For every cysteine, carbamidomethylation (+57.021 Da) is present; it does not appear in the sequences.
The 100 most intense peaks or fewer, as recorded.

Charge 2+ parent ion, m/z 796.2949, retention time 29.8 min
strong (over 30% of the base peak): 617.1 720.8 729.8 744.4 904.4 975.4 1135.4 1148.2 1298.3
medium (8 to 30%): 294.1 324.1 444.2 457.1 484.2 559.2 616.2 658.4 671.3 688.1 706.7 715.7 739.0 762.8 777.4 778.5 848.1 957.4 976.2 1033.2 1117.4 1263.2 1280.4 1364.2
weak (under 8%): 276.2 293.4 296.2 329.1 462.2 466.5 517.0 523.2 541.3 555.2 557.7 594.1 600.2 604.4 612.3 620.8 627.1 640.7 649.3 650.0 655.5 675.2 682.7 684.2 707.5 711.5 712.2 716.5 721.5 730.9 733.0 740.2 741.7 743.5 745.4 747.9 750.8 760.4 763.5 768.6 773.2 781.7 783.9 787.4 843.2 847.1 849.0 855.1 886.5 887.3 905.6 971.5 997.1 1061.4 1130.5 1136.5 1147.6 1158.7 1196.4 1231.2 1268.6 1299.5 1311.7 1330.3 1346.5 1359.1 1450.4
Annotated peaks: 294.1 is y2 +CN[Deamidated], 457.1 is y3 +Y, 617.1 is y4 +C, 688.1 is y5 +A, 848.1 is y6 +C, 976.2 is y7 +Q, 1033.2 is y8 +G, 1148.2 is y9 +N[Deamidated], 1263.2 is y10 +D, 329.1 is b3 +KVT, 444.2 is b4 +D, 559.2 is b5 +N[Deamidated], 616.2 is b6 +G, 744.4 is b7 +Q, 904.4 is b8 +C, 975.4 is b9 +A, 1135.4 is b10 +C, 1298.3 is b11 +Y, 729.8 is b12++ +C, 887.3 is b8-NH3, 957.4 is b9-H2O, 1117.4 is b10-H2O, 1280.4 is b11-H2O, 745.4 is b7 isotope, 849.0 is y6 isotope, 1136.5 is b10 isotope
Candidate sequences:
1. KVTDN[Deamidated]GQCACYCN[Deamidated] (confidence 98%)
Formula: C61H94N18O26S3 | Monoisotopic mass: 1590.5749 Da | Error: +0.2 ppm | Share of listed intensity explained: 62% | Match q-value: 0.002 | Precursor neutral mass: 1590.575 Da

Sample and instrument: Biological source: Nephila pilipes. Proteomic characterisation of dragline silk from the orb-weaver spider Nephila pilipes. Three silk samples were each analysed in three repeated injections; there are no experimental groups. The sample: material: dragline silk. Peptides were produced with trypsin as the protease. Instrument = LTQ Orbitrap. The fragment scans are low resolution (about ±0.5 m/z).